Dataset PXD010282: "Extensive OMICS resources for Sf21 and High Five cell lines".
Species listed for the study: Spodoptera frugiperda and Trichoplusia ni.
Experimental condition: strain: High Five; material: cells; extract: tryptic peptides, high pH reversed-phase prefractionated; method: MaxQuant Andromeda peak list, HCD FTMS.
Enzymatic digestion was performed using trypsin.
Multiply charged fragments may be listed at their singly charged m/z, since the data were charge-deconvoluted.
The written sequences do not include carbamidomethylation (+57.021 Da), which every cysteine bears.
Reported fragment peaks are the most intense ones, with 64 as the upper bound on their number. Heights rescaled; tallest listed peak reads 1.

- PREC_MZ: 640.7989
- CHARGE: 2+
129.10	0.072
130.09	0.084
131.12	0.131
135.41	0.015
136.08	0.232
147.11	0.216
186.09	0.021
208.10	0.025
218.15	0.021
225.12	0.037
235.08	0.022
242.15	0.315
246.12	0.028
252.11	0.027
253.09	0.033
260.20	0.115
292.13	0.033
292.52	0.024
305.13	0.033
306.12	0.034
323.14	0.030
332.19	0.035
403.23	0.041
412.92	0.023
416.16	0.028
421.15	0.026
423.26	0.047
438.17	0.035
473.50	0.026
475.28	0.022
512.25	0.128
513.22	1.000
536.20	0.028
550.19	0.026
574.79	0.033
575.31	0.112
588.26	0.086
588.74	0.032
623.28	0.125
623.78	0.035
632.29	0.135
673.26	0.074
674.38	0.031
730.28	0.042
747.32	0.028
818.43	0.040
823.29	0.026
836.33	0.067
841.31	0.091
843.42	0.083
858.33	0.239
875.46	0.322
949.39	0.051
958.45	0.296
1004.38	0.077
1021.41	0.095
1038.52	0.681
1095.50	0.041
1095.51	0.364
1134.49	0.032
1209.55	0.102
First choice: ANHDEYQYLK [confident, 99%]
Elemental formula: C57H81N15O19
Protein match: Thymidylate synthase (LOC113508501, A0A7E5X405)
Protein positions: 11-20
Species: Trichoplusia ni
Measured neutral mass: 1279.583 Da
Assignments:
* 147.11 = y1
* 260.20 = y2
* 423.26 = y3
* 843.42 = y6
* 958.45 = y7
* 1095.51 = y8
* 1209.55 = y9
* 186.09 = b2
* 323.14 = b3
* 438.17 = b4
* 730.28 = b6
* 858.33 = b7
* 1021.41 = b8
* 1134.49 = b9
* 129.10 = y1-H2O
* 130.09 = y1-NH3
* 305.13 = b3-H2O
* 306.12 = b3-NH3
* 421.15 = b4-NH3
* 550.19 = b5-NH3
* 841.31 = b7-NH3
* 1004.38 = b8-NH3
* 632.29 = precursor-NH3^2+
* 136.08 = imm(Y)